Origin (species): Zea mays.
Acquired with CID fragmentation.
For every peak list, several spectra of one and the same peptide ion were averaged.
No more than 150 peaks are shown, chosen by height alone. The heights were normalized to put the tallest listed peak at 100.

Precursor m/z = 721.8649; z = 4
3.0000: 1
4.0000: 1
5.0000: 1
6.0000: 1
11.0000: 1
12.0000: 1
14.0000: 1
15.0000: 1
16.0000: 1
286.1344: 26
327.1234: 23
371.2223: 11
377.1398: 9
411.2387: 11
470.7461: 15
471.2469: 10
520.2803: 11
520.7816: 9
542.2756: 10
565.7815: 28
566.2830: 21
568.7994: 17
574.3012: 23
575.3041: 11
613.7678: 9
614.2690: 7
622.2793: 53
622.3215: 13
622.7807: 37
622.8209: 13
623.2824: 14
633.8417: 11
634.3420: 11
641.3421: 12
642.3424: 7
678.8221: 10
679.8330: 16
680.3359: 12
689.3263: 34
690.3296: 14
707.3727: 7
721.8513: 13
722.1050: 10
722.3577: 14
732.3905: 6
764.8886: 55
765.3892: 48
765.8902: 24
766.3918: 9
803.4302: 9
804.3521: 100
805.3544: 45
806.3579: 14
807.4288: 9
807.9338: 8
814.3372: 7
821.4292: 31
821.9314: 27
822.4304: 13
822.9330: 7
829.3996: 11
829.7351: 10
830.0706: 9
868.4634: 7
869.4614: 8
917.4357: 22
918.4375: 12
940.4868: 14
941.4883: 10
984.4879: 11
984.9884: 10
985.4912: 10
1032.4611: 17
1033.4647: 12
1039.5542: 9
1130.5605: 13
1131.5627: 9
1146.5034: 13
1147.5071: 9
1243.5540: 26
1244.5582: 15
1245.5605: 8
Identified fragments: 411.2387 [y3 +VHR]; 574.3012 [y4 +Y]; 689.3263 [y5 +D]; 804.3521 [y6 +D]; 917.4357 [y7 +I]; 1032.4611 [y8 +D]; 1146.5034 [y9 +N]; 1243.5540 [y10 +P]; 622.2793 [y10(2+)]; 678.8221 [y11(2+) +L]; 829.3996 [y21(3+)]; 286.1344 [b3 +GLD]; 732.3905 [b7]; 803.4302 [b8 +A]; 940.4868 [b9 +H]; 470.7461 [b9(2+)]; 1039.5542 [b10 +V]; 520.2803 [b10(2+)]; 633.8417 [b12(2+) +IN]; 707.3727 [b13(2+) +F]; 764.8886 [b14(2+) +D]; 821.4292 [b15(2+) +L]; 984.4879 [b18(2+) +PND]; 613.7678 [y10-17(2+)]; 721.8513 [prec(4+)]; 327.1234 [int PND]; 377.1398 [int NFD]; 542.2756 [int PHVAH]; 641.3421 [int PHVAHV]; 471.2469 [b9(2+) isotope]; 520.7816 [b10(2+) isotope]; 575.3041 [y4 isotope]; 614.2690 [y10-17(2+) isotope]; 622.7807 [y10(2+) isotope]; 623.2824 [y10(2+) 2nd isotope]; 634.3420 [b12(2+) isotope]; 642.3424 [int PHVAHV isotope]; 690.3296 [y5 isotope]; 722.1050 [prec(4+) isotope]; 722.3577 [prec(4+) 2nd isotope]; 765.3892 [b14(2+) isotope]; 765.8902 [b14(2+) 2nd isotope]; 766.3918 [b14(2+) 3rd isotope]; 805.3544 [y6 isotope]; 806.3579 [y6 2nd isotope]; 821.9314 [b15(2+) isotope]; 822.4304 [b15(2+) 2nd isotope]; 822.9330 [b15(2+) 3rd isotope]; 829.7351 [y21(3+) isotope]; 830.0706 [y21(3+) 2nd isotope]; 918.4375 [y7 isotope]; 941.4883 [b9 isotope]; 984.9884 [b18(2+) isotope]; 985.4912 [b18(2+) 2nd isotope]; 1033.4647 [y8 isotope]; 1147.5071 [y9 isotope]; 1244.5582 [y10 isotope]; 1245.5605 [y10 2nd isotope]
Peptide candidates:
1. GLDIPHVAHVINFDLPNDIDDYVHR, 99%
Molecular formula: C130H194N36O39; Matched intensity: 84%; Cleavages seen: 17 of 24; Order not shown by the fragments: G1-D3, P5-V7, I11-N12, V23-R25